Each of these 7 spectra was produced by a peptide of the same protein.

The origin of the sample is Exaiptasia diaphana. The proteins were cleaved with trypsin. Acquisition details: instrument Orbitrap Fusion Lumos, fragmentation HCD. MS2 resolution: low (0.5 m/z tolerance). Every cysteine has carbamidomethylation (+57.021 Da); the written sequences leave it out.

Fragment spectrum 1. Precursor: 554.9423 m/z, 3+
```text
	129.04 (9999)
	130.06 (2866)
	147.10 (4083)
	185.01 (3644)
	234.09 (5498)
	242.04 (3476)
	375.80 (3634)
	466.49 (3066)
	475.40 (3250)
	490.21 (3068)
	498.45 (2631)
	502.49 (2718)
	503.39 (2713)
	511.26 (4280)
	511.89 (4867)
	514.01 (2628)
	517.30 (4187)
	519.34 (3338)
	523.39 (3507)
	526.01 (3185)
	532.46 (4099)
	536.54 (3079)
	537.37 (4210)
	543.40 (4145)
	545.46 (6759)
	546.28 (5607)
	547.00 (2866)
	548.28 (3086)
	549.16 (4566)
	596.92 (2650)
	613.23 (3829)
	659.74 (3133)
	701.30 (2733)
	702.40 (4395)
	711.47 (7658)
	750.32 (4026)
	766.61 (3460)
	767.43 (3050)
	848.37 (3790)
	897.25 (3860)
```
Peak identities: 129.04 is y1-18 | 147.10 is y1 | 234.09 is y2 | 242.04 is b2 | 375.80 is y6^2 | 526.01 is b9^2 | 549.16 is precursor-18^3 | 613.23 is y5 | 711.47 is y12^2 | 750.32 is y6
Candidates:
  LQNNKDSLHYSESK, 99%

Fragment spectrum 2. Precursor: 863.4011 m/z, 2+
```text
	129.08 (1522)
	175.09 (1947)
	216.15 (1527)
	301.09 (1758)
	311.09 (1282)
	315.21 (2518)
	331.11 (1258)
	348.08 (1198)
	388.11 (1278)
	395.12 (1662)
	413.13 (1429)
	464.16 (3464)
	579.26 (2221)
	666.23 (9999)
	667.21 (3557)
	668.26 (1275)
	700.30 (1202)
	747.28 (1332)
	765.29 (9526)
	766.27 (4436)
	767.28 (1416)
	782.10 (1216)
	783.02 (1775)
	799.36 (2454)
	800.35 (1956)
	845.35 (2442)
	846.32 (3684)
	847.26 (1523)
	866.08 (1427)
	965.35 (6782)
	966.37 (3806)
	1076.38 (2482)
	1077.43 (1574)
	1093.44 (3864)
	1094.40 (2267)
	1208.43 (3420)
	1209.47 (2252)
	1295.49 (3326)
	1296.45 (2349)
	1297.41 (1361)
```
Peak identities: 175.09 is y1 | 413.13 is b6-18 | 464.16 is y4 | 579.26 is y5 | 666.23 is y6 | 667.21 is y6 M+1 | 747.28 is y7-18 | 765.29 is y7 | 766.27 is y7 M+1 | 846.32 is y8-18 | 847.26 is y8-18 M+1 | 965.35 is y9 | 966.37 is y9 M+1 | 1076.38 is y10-17 | 1077.43 is y10-17 M+1 | 1093.44 is y10 | 1094.40 is y10 M+1 | 1208.43 is y11 | 1209.47 is y11 M+1 | 1295.49 is y12 | 1296.45 is y12 M+1
Candidates:
  GSTGGASDQTVVSDTTSR, 99%

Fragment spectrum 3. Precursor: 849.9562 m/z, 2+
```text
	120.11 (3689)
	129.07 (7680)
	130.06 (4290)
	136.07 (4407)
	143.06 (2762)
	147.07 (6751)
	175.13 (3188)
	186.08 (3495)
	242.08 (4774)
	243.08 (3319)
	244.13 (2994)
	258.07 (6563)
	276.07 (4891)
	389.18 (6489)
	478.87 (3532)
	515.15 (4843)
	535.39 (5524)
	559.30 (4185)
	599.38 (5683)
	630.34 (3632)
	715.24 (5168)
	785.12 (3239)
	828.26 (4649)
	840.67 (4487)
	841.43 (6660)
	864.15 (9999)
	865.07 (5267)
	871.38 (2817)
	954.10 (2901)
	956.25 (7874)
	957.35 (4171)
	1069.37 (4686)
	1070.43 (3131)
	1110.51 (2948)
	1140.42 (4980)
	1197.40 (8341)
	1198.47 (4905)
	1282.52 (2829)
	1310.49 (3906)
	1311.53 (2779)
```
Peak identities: 129.07 is y1-18 | 147.07 is y1 | 258.07 is a2 | 276.07 is y2 | 389.18 is y3 | 478.87 is b8^2 | 515.15 is b4 | 535.39 is b9^2 | 559.30 is y5 | 599.38 is b11^2 | 630.34 is y6 | 715.24 is b6 | 828.26 is b7 | 840.67 is precursor-18^2 | 871.38 is y8 | 956.25 is b8 | 957.35 is b8 M+1 | 1069.37 is b9 | 1070.43 is b9 M+1 | 1140.42 is b10 | 1197.40 is b11 | 1198.47 is b11 M+1 | 1282.52 is y12-17 or a12 | 1310.49 is b12 | 1311.53 is b12 M+1
Candidates:
  ERNDAEIQLAGLLEK, 99%

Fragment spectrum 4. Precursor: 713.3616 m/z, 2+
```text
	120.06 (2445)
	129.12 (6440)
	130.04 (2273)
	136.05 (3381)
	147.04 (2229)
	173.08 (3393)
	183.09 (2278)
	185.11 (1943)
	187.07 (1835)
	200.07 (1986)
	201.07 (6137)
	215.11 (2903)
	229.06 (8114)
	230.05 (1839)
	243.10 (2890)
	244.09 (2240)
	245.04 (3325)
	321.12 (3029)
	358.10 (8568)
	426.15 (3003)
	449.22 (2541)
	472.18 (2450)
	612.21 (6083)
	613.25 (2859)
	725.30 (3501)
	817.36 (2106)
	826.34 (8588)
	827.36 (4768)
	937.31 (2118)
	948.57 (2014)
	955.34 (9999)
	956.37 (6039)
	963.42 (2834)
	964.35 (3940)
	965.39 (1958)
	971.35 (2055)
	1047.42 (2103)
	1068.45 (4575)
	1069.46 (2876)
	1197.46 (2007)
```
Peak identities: 129.12 is y1-18 | 136.05 is Y immonium | 147.04 is y1 | 201.07 is a2 | 229.06 is b2 | 321.12 is y3 | 358.10 is b3 | 449.22 is y4 | 612.21 is y5 | 613.25 is y5 M+1 | 725.30 is y6 | 826.34 is y7 | 827.36 is y7 M+1 | 937.31 is y8-18 | 955.34 is y8 | 956.37 is y8 M+1 | 1068.45 is y9 | 1069.46 is y9 M+1 | 1197.46 is y10
Candidates:
  LDELETLYQSSK, 99%

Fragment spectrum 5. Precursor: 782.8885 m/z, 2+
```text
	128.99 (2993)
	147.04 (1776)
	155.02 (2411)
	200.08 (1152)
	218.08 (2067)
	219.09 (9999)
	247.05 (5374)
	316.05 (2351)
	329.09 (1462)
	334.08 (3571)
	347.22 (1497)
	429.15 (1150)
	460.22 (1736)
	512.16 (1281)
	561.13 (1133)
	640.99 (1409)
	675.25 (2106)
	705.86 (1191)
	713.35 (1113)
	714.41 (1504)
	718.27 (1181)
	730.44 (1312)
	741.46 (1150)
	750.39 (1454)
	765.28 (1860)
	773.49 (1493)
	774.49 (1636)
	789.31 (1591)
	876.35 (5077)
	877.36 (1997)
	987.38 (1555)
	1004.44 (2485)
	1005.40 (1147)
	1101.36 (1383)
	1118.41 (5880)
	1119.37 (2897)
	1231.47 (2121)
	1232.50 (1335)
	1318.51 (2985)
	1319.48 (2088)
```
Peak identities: 128.99 is y1-18 | 147.04 is y1 | 200.08 is y2-18 | 218.08 is y2 | 219.09 is a2 | 247.05 is b2 | 316.05 is b3-18 | 329.09 is y3-18 | 334.08 is b3 | 347.22 is y3 | 429.15 is b4-18 | 460.22 is y4 | 561.13 is b5 | 675.25 is y6 | 789.31 is y7 | 876.35 is y8 | 877.36 is y8 M+1 | 987.38 is y9-17 | 1004.44 is y9 | 1005.40 is y9 M+1 | 1101.36 is y10-17 | 1118.41 is y10 | 1119.37 is y10 M+1 | 1231.47 is y11 | 1232.50 is y11 M+1 | 1318.51 is y12 | 1319.48 is y12 M+1
Candidates:
  M(ox)VSLNQSNSQLEAK, 99%

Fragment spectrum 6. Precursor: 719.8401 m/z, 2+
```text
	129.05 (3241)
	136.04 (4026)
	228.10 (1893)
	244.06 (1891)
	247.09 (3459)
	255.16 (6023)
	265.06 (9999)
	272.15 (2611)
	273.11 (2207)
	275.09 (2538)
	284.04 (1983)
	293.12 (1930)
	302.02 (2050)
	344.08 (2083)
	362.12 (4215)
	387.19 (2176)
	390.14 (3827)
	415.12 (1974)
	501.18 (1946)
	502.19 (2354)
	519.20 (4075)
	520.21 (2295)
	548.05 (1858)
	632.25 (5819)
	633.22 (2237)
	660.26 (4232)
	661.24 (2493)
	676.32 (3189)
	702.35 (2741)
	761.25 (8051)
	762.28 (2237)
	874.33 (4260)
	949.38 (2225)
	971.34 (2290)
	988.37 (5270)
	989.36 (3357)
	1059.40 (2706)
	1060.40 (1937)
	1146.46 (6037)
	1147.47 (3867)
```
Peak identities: 129.05 is y1-18 | 136.04 is Y immonium | 265.06 is a2 | 275.09 is b2-18 | 293.12 is b2 | 362.12 is b3-18 | 390.14 is y3 | 501.18 is y4-18 | 502.19 is y4-17 | 519.20 is y4 | 548.05 is b5-17 | 632.25 is y5 | 633.22 is y5 M+1 | 660.26 is b6-18 | 761.25 is y6 | 762.28 is y6 M+1 | 874.33 is y7 | 971.34 is y8-17 | 988.37 is y8 | 989.36 is y8 M+1 | 1059.40 is y9 | 1060.40 is y9 M+1 | 1146.46 is y10 | 1147.47 is y10 M+1
Candidates:
  EYSANLEIENEK, 99%

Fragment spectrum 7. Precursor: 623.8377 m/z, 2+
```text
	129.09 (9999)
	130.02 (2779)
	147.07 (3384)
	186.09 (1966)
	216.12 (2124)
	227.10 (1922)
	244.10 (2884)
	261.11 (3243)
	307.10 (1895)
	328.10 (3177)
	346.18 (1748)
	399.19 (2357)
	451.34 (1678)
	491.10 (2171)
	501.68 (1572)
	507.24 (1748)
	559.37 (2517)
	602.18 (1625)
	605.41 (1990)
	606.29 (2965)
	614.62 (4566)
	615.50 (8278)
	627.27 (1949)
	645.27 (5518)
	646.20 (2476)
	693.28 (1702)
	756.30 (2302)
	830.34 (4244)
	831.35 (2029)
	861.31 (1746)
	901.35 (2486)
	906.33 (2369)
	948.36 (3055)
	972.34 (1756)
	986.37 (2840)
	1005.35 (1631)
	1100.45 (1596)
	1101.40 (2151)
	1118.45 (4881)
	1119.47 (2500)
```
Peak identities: 129.09 is y1-18 | 147.07 is y1 | 186.09 is b2 | 244.10 is y2-17 | 261.11 is y2 | 491.10 is y4 | 602.18 is y5-18 | 614.62 is precursor-18^2 | 627.27 is b6 | 756.30 is b7 | 861.31 is y7 | 948.36 is y8 | 986.37 is b9 | 1100.45 is b10 | 1101.40 is y10-17 | 1118.45 is y10 | 1119.47 is y10 M+1
Candidates:
  KGISQLETENK, 99%

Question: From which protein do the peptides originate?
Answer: Uncharacterized protein (A0A913XQA7).